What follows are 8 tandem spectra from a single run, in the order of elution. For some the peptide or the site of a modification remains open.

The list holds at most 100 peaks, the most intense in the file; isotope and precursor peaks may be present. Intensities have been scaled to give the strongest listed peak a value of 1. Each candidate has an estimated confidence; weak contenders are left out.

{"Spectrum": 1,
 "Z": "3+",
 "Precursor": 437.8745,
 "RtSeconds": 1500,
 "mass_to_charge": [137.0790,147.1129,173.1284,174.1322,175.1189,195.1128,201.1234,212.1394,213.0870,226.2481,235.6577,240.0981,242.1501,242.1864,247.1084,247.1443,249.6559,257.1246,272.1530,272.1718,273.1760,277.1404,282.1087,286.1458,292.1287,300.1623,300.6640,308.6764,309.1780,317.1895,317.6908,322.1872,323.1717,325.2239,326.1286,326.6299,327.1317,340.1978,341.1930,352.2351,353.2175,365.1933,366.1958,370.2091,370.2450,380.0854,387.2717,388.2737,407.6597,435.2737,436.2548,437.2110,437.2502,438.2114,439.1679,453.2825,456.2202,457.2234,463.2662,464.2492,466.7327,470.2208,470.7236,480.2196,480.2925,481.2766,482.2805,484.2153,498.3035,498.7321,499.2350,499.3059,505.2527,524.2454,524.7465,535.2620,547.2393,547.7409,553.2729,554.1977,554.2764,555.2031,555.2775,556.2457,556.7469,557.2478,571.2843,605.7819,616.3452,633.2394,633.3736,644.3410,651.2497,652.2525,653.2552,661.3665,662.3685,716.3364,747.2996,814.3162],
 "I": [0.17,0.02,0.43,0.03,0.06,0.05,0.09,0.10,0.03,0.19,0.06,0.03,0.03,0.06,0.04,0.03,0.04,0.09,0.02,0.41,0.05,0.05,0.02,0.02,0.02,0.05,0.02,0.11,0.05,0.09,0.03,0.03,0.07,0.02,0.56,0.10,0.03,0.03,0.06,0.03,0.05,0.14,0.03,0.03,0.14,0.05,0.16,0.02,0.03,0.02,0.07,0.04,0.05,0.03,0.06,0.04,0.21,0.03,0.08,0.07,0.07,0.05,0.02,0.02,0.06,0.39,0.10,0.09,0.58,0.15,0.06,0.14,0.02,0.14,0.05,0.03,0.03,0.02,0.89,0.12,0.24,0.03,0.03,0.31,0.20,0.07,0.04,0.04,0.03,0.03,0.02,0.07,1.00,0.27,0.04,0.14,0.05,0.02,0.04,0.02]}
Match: KLQQYPDS[+79.9663]PR (confidence 0.99)
Observed mass: 1310.602 Da
Fragment annotation:
  175.1189 y1
  213.0870 int PD
  242.1501 int LQ
  242.1864 b2
  249.6559 b4²⁺
  257.1246 int QQ
  272.1718 y2
  273.1760 y2 M+1
  277.1404 y5-H3PO4²⁺
  292.1287 int QY
  326.1286 y5²⁺
  326.6299 y5²⁺ M+1
  327.1317 y5²⁺ M+2
  341.1930 y3-H3PO4
  352.2351 b3-H2O
  353.2175 b3-NH3
  370.2091 int LQQ
  370.2450 b3
  380.0854 int PDS[+79.9663]
  407.6597 y6²⁺
  456.2202 y4-H3PO4
  457.2234 y4-H3PO4 M+1
  480.2925 b4-H2O
  481.2766 b4-NH3
  482.2805 b4-NH3 M+1
  498.3035 b4
  499.3059 b4 M+1
  553.2729 y5-H3PO4
  554.1977 y4
  554.2764 y5-H3PO4 M+1
  555.2031 y4 M+1
  555.2775 y5-H3PO4 M+2
  633.2394 y5-H2O
  633.3736 a5
  644.3410 b5-NH3
  651.2497 y5
  652.2525 y5 M+1
  653.2552 y5 M+2
  661.3665 b5
  662.3685 b5 M+1
  716.3364 y6-H3PO4
  814.3162 y6

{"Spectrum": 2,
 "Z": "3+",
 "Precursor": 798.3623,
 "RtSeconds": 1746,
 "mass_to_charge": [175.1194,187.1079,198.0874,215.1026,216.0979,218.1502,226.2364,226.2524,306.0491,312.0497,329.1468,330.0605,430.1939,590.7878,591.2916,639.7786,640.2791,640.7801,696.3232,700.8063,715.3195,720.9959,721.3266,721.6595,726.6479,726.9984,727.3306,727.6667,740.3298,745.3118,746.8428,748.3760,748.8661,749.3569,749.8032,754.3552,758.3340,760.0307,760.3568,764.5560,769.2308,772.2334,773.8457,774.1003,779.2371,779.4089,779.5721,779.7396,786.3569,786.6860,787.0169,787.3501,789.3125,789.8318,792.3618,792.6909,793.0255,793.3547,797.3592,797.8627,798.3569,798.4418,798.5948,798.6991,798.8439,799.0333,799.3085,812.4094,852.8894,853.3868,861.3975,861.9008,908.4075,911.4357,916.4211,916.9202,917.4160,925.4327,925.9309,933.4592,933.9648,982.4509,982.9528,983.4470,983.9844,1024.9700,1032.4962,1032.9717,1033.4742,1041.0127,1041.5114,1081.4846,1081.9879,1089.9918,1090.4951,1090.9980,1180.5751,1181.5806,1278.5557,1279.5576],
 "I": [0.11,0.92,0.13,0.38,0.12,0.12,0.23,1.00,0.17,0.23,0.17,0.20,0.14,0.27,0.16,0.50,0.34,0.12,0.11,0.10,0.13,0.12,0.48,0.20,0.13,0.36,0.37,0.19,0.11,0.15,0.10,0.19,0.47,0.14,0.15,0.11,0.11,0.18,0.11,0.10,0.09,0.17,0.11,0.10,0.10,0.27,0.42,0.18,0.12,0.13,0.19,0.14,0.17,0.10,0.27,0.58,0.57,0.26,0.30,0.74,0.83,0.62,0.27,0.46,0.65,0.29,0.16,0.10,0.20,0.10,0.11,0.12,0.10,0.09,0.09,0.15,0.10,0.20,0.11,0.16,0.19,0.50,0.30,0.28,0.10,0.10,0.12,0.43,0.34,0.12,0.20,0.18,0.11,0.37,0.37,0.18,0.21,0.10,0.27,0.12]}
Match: DVNTNQQTTLPTGGKSNS[+79.9663]HDAK (confidence 0.65); DVNTNQQTTLPTGGKS[+79.9663]NSHDAK (confidence 0.30)
Observed mass: 2392.065 Da
Fragment annotation (first sequence):
  187.1079 a2
  198.0874 int NT-H2O
  215.1026 b2
  216.0979 int NT
  218.1502 y2
  329.1468 b3
  430.1939 b4
  590.7878 y12-H3PO4²⁺
  591.2916 y12-H3PO4²⁺ M+1
  639.7786 y12²⁺
  640.2791 y12²⁺ M+1
  640.7801 y12²⁺ M+2
  696.3232 y13²⁺
  726.9984 y20³⁺
  727.3306 y20³⁺ M+1
  727.6667 y20³⁺ M+2
  740.3298 y7-H3PO4
  746.8428 y14²⁺
  748.3760 y15-H3PO4²⁺
  792.3618 precursor-H2O³⁺
  792.6909 precursor-NH3³⁺
  793.0255 precursor-NH3³⁺ M+1
  793.3547 precursor-NH3³⁺ M+2
  812.4094 y16-H3PO4²⁺
  852.8894 y16-NH3²⁺
  853.3868 y16-NH3²⁺ M+1
  861.3975 y16²⁺
  861.9008 y16²⁺ M+1
  916.4211 y17-H2O²⁺
  916.9202 y17-NH3²⁺
  917.4160 y17-NH3²⁺ M+1
  925.4327 y17²⁺
  925.9309 y17²⁺ M+1
  933.4592 y18-H3PO4²⁺
  933.9648 y18-H3PO4²⁺ M+1
  982.4509 y18²⁺
  982.9528 y18²⁺ M+1
  983.4470 y18²⁺ M+2
  983.9844 y19-H3PO4²⁺
  1032.9717 y19²⁺
  1033.4742 y19²⁺ M+1
  1041.0127 y20-H3PO4²⁺
  1041.5114 y20-H3PO4²⁺ M+1
  1081.4846 y20-NH3²⁺
  1081.9879 y20-NH3²⁺ M+1
  1089.9918 y20²⁺
  1090.4951 y20²⁺ M+1
  1090.9980 y20²⁺ M+2
  1180.5751 y12-H3PO4
  1181.5806 y12-H3PO4 M+1
  1278.5557 y12
  1279.5576 y12 M+1

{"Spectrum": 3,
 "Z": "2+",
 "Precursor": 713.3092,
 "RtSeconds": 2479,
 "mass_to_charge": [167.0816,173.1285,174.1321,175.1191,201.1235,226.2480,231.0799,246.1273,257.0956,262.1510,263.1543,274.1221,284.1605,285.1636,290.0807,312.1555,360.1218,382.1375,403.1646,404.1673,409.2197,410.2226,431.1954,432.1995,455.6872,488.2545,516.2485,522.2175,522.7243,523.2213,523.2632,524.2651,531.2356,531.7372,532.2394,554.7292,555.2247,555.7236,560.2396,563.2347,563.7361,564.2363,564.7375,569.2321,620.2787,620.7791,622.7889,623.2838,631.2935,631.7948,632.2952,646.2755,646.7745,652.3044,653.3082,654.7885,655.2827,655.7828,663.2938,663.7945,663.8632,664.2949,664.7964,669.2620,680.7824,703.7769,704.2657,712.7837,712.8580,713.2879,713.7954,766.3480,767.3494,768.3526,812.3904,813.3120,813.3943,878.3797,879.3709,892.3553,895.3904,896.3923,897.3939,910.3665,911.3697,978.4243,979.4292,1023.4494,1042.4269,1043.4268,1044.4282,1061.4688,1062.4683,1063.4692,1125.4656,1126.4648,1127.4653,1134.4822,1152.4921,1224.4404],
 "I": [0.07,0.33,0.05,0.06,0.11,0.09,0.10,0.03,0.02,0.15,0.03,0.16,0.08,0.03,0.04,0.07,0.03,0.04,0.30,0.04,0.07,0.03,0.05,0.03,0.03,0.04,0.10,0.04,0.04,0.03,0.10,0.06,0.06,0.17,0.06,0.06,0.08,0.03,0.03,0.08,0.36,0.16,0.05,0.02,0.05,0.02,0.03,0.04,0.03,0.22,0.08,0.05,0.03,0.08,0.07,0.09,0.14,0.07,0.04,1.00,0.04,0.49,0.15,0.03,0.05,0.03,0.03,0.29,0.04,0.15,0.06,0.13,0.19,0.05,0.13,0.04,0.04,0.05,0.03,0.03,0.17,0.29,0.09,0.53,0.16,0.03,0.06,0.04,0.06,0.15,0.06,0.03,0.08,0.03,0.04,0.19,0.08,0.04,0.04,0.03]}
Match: LC[+57.0215]ELPGSGSNS[+79.9663]PK (confidence 0.90); LC[+57.0215]ELPGSGS[+79.9663]NSPK (confidence 0.10)
Observed mass: 1424.604 Da
Fragment annotation (first sequence):
  246.1273 a2
  274.1221 b2
  403.1646 b3
  404.1673 b3 M+1
  455.6872 y9²⁺
  488.2545 a4
  516.2485 b4
  669.2620 y6
  812.3904 y9-H3PO4
  813.3120 y8
  813.3943 y9-H3PO4 M+1
  892.3553 y9-H2O
  910.3665 y9
  911.3697 y9 M+1
  1023.4494 y10
  1134.4822 y11-H2O
  1152.4921 y11

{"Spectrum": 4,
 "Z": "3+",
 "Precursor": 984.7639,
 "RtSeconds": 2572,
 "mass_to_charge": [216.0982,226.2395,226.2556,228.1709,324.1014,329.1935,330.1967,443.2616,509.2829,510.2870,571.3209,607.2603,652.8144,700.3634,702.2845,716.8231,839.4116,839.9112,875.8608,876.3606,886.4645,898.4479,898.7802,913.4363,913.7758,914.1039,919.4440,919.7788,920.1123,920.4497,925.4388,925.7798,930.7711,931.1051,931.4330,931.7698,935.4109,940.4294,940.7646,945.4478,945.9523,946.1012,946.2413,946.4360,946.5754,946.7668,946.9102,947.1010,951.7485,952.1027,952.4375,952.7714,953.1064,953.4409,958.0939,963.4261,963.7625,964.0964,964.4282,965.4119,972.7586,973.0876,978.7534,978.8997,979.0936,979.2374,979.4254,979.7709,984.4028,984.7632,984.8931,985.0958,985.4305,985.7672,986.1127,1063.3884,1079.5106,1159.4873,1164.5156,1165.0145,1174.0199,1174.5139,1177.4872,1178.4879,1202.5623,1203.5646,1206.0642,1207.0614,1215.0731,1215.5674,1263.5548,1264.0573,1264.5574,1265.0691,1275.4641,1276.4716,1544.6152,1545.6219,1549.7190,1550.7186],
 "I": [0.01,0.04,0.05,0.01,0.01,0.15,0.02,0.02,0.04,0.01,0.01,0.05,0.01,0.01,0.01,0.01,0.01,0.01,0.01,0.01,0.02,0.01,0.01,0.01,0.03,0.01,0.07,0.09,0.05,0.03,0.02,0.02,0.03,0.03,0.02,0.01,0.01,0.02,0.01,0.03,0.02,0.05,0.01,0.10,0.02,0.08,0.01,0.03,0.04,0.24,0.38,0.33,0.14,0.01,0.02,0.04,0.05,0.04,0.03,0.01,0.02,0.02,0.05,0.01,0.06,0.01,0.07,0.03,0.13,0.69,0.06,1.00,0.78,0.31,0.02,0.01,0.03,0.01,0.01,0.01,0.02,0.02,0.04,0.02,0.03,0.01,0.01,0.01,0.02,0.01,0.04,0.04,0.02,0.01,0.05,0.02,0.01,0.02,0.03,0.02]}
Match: KSQVQESVSNDTM[+15.9949]VKPDS[+79.9663]STTPT[+79.9663]PGR (confidence 0.50); KSQVQESVSNDTM[+15.9949]VKPDSS[+79.9663]TTPT[+79.9663]PGR (confidence 0.45)
From protein: Phototropin-2 (PHOT2, P93025)
Protein positions: 283-308
Protein's organism: Arabidopsis thaliana
Observed mass: 2951.270 Da
Fragment annotation (first sequence):
  216.0982 int SQ
  228.1709 int VK
  329.1935 y3
  330.1967 y3 M+1
  443.2616 b4
  509.2829 y5-H3PO4
  510.2870 y5-H3PO4 M+1
  571.3209 b5
  607.2603 y5
  700.3634 b6
  702.2845 y12²⁺
  716.8231 b13-H2O²⁺
  839.4116 b15²⁺
  839.9112 b15²⁺ M+1
  875.8608 y15²⁺
  876.3606 y15²⁺ M+1
  886.4645 b8
  945.4478 b17²⁺
  945.9523 b17²⁺ M+1
  952.1027 precursor-H3PO4³⁺
  952.4375 precursor-H3PO4³⁺ M+1
  952.7714 precursor-H3PO4³⁺ M+2
  953.1064 precursor-H3PO4³⁺ M+3
  963.4261 precursor-CH4SO³⁺
  963.7625 precursor-CH4SO³⁺ M+1
  964.0964 precursor-CH4SO³⁺ M+2
  964.4282 precursor-CH4SO³⁺ M+3
  965.4119 y9-H3PO4
  978.7534 precursor-H2O³⁺
  979.0936 precursor-H2O³⁺ M+1
  979.4254 precursor-H2O³⁺ M+2
  984.7632 precursor³⁺
  985.0958 precursor³⁺ M+1
  985.4305 precursor³⁺ M+2
  985.7672 precursor³⁺ M+3
  1063.3884 y9
  1164.5156 b21-H2O²⁺
  1165.0145 b21-H2O²⁺ M+1
  1177.4872 y11-H3PO4
  1178.4879 y11-H3PO4 M+1
  1202.5623 b11
  1203.5646 b11 M+1
  1263.5548 b23-H3PO4²⁺
  1264.0573 b23-H3PO4²⁺ M+1
  1264.5574 b23-H3PO4²⁺ M+2
  1265.0691 b23-H3PO4²⁺ M+3
  1275.4641 y11
  1276.4716 y11 M+1
  1549.7190 b14
  1550.7186 b14 M+1

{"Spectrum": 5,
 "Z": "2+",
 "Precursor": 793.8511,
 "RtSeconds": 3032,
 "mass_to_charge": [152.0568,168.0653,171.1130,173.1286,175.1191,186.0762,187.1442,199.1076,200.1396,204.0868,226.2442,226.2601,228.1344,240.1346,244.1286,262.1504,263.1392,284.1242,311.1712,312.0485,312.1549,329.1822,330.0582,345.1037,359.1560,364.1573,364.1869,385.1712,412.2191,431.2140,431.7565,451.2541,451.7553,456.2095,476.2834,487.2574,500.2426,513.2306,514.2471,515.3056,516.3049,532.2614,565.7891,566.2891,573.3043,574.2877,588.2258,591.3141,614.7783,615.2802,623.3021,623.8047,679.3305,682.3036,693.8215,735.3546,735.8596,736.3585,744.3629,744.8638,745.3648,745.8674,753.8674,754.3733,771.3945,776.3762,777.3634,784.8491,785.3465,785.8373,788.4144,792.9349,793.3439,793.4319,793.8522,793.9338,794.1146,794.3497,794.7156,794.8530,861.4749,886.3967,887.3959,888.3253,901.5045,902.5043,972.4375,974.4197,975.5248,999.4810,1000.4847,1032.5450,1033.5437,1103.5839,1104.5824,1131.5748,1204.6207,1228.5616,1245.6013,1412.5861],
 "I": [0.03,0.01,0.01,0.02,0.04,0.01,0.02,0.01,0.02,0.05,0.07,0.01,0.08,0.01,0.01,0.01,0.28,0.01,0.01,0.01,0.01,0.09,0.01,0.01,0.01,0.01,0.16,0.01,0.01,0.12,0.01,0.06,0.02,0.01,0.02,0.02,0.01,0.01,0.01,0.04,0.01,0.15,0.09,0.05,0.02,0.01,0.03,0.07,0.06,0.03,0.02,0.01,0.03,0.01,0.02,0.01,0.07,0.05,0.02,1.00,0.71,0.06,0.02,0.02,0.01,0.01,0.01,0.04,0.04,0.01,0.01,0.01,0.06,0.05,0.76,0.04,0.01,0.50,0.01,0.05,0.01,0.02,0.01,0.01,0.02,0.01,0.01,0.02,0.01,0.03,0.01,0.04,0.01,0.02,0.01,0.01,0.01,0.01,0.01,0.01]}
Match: SGVDGGDIGFS[+79.9663]PSRR (confidence 0.85); anything else (confidence 0.15)
Observed mass: 1585.688 Da
Fragment annotation:
  171.1130 int IG
  175.1191 y1
  244.1286 b3
  345.1037 int DGGD
  359.1560 b4
  451.2541 y8-H3PO4²⁺
  451.7553 y8-H3PO4²⁺ M+1
  500.2426 y8²⁺
  515.3056 y4
  516.3049 y4 M+1
  565.7891 y11-H3PO4²⁺
  566.2891 y11-H3PO4²⁺ M+1
  588.2258 b7
  614.7783 y11²⁺
  615.2802 y11²⁺ M+1
  623.3021 y12-H3PO4²⁺
  623.8047 y12-H3PO4²⁺ M+1
  682.3036 y5
  744.8638 precursor-H3PO4²⁺
  745.3648 precursor-H3PO4²⁺ M+1
  745.8674 precursor-H3PO4²⁺ M+2
  784.8491 precursor-H2O²⁺
  785.3465 precursor-H2O²⁺ M+1
  788.4144 y7-H3PO4
  793.8522 precursor²⁺
  794.3497 precursor²⁺ M+1
  794.8530 precursor²⁺ M+2
  886.3967 y7
  887.3959 y7 M+1
  901.5045 y8-H3PO4
  902.5043 y8-H3PO4 M+1
  974.4197 b11-H3PO4
  999.4810 y8
  1000.4847 y8 M+1
  1245.6013 y12-H3PO4
  1412.5861 b14

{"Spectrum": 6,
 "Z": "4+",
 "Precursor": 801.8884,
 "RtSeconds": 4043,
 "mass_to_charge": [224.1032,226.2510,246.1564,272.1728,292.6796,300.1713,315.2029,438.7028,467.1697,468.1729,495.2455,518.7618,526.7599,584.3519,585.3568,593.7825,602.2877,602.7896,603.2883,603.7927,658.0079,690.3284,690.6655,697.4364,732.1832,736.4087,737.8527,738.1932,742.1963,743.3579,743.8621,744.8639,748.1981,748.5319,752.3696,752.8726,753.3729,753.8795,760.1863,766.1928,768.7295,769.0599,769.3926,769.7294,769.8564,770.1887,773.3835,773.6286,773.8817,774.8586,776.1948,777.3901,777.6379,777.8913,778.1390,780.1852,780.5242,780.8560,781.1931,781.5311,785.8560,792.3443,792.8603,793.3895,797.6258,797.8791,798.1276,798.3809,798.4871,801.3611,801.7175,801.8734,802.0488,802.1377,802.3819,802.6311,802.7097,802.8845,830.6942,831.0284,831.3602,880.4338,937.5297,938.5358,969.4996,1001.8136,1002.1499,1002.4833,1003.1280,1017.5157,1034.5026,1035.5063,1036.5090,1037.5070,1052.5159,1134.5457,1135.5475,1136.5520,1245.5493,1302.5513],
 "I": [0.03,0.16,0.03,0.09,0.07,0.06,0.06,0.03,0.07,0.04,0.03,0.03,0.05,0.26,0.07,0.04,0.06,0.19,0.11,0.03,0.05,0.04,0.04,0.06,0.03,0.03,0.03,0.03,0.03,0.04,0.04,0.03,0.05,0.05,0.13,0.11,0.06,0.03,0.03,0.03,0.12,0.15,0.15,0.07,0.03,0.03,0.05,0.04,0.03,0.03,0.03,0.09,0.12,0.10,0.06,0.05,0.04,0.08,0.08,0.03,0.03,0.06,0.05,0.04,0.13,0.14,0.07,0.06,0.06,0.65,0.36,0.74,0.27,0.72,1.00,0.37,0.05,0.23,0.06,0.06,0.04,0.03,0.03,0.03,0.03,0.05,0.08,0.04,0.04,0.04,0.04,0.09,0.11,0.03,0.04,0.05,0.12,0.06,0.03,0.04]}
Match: NSSAEHHILEDNSNS[+79.9663]VHVENLTLPSRPK (confidence 0.55); NSSAEHHILEDNS[+79.9663]NSVHVENLTLPSRPK (confidence 0.35)
Observed mass: 3203.524 Da
Fragment annotation (first sequence):
  292.6796 y5²⁺
  438.7028 b8²⁺
  495.2455 b9²⁺
  584.3519 y5
  585.3568 y5 M+1
  697.4364 y6
  777.3901 precursor-H3PO4⁴⁺
  777.6379 precursor-H3PO4⁴⁺ M+1
  777.8913 precursor-H3PO4⁴⁺ M+2
  778.1390 precursor-H3PO4⁴⁺ M+3
  797.6258 precursor-NH3⁴⁺
  797.8791 precursor-NH3⁴⁺ M+1
  798.1276 precursor-NH3⁴⁺ M+2
  798.3809 precursor-NH3⁴⁺ M+3
  798.4871 y7
  1001.8136 y26³⁺
  1002.1499 y26³⁺ M+1
  1002.4833 y26³⁺ M+2
  1245.5493 b22-H2O²⁺

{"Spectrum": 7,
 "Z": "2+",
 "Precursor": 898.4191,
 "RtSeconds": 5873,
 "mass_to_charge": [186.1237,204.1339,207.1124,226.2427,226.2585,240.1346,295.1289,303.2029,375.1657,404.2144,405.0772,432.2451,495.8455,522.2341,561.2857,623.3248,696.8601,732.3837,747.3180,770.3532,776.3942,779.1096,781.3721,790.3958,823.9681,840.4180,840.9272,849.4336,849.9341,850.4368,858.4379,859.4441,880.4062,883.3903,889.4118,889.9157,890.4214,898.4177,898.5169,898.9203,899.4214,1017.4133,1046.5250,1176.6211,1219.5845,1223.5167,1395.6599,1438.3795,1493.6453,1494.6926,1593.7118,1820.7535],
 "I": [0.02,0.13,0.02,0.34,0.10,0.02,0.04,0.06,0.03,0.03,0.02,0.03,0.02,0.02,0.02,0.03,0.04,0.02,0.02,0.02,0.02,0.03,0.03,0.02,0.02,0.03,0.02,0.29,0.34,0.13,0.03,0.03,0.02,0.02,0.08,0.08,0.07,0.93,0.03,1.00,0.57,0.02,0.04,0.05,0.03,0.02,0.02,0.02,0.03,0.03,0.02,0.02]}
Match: FSAFS[+79.9663]PNKYLEEVGK (confidence 0.99)
Observed mass: 1794.824 Da
Fragment annotation:
  186.1237 y2-H2O
  204.1339 y2
  207.1124 a2
  303.2029 y3
  432.2451 y4
  522.2341 b5-H3PO4
  561.2857 y5
  623.3248 y11-H3PO4²⁺
  696.8601 y12-H3PO4²⁺
  732.3837 y13-H3PO4²⁺
  747.3180 b12²⁺
  781.3721 y13²⁺
  849.4336 precursor-H3PO4²⁺
  849.9341 precursor-H3PO4²⁺ M+1
  850.4368 precursor-H3PO4²⁺ M+2
  889.4118 precursor-H2O²⁺
  889.9157 precursor-H2O²⁺ M+1
  890.4214 precursor-H2O²⁺ M+2
  898.4177 precursor²⁺
  898.9203 precursor²⁺ M+1
  899.4214 precursor²⁺ M+2
  1176.6211 y10
  1395.6599 b12-H3PO4
  1493.6453 b12

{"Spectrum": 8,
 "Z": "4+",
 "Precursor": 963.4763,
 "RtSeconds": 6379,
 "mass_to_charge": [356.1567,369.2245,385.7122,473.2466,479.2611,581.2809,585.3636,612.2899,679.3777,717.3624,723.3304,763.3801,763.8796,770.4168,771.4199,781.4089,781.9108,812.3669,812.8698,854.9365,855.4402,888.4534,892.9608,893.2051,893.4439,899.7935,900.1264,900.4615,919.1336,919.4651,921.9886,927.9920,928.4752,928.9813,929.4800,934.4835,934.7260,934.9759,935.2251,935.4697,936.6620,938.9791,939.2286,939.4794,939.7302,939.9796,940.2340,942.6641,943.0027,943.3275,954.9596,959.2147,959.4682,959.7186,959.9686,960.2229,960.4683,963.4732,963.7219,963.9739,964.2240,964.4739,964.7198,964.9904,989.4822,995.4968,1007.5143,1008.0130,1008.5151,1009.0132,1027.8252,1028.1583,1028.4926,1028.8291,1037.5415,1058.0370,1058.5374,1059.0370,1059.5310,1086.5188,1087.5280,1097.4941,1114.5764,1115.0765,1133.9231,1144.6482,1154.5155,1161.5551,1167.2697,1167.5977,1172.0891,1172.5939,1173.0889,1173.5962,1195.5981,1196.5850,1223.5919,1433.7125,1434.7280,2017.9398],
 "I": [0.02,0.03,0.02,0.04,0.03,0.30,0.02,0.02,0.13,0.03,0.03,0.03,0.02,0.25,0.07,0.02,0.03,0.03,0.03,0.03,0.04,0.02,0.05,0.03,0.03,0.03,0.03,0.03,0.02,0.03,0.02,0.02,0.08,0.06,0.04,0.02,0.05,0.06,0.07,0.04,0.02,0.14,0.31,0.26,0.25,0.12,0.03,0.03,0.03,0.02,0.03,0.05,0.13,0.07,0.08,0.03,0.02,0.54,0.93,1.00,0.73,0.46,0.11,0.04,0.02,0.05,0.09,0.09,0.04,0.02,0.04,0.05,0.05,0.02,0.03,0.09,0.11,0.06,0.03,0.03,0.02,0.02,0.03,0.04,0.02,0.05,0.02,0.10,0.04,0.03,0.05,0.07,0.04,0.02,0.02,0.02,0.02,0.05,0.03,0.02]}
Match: NAS[+79.9663]TSSLKDLGPSGLDLTSAFFKPIHNSDPSLPSNR (confidence 0.30); NASTSS[+79.9663]LKDLGPSGLDLTSAFFKPIHNSDPSLPSNR (confidence 0.30); NASTS[+79.9663]SLKDLGPSGLDLTSAFFKPIHNSDPSLPSNR (confidence 0.25); NAST[+79.9663]SSLKDLGPSGLDLTSAFFKPIHNSDPSLPSNR (confidence 0.15)
Observed mass: 3849.876 Da
Fragment annotation (first sequence):
  356.1567 b4-H3PO4
  385.7122 y7²⁺
  473.2466 y4
  612.2899 y11²⁺
  717.3624 y13²⁺
  763.3801 b16-H3PO4²⁺
  763.8796 b16-H3PO4²⁺ M+1
  770.4168 y7
  771.4199 y7 M+1
  781.4089 y14²⁺
  781.9108 y14²⁺ M+1
  812.3669 b16²⁺
  812.8698 b16²⁺ M+1
  854.9365 y15²⁺
  855.4402 y15²⁺ M+1
  899.7935 y25³⁺
  900.1264 y25³⁺ M+1
  900.4615 y25³⁺ M+2
  928.4752 y16²⁺
  928.9813 y16²⁺ M+1
  929.4800 y16²⁺ M+2
  938.9791 precursor-H3PO4⁴⁺
  939.2286 precursor-H3PO4⁴⁺ M+1
  939.4794 precursor-H3PO4⁴⁺ M+2
  939.7302 precursor-H3PO4⁴⁺ M+3
  959.2147 precursor-NH3⁴⁺
  959.4682 precursor-NH3⁴⁺ M+1
  959.7186 precursor-NH3⁴⁺ M+2
  959.9686 precursor-NH3⁴⁺ M+3
  963.4732 precursor⁴⁺
  963.7219 precursor⁴⁺ M+1
  963.9739 precursor⁴⁺ M+2
  964.2240 precursor⁴⁺ M+3
  989.4822 b28³⁺
  1007.5143 y18²⁺
  1008.0130 y18²⁺ M+1
  1008.5151 y18²⁺ M+2
  1009.0132 y18²⁺ M+3
  1027.8252 b29³⁺
  1028.1583 b29³⁺ M+1
  1028.4926 b29³⁺ M+2
  1028.8291 b29³⁺ M+3
  1037.5415 y29³⁺
  1058.0370 y19²⁺
  1058.5374 y19²⁺ M+1
  1059.0370 y19²⁺ M+2
  1059.5310 y19²⁺ M+3
  1086.5188 y10
  1087.5280 y10 M+1
  1097.4941 b10
  1114.5764 y20²⁺
  1115.0765 y20²⁺ M+1
  1154.5155 b11
  1172.0891 y21²⁺
  1172.5939 y21²⁺ M+1
  1173.0889 y21²⁺ M+2
  1173.5962 y21²⁺ M+3
  1223.5919 y11
  1433.7125 y13
  1434.7280 y13 M+1

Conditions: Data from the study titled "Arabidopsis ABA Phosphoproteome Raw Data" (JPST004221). Species: Arabidopsis thaliana. Digest: trypsin. Measured on Q Exactive (HCD).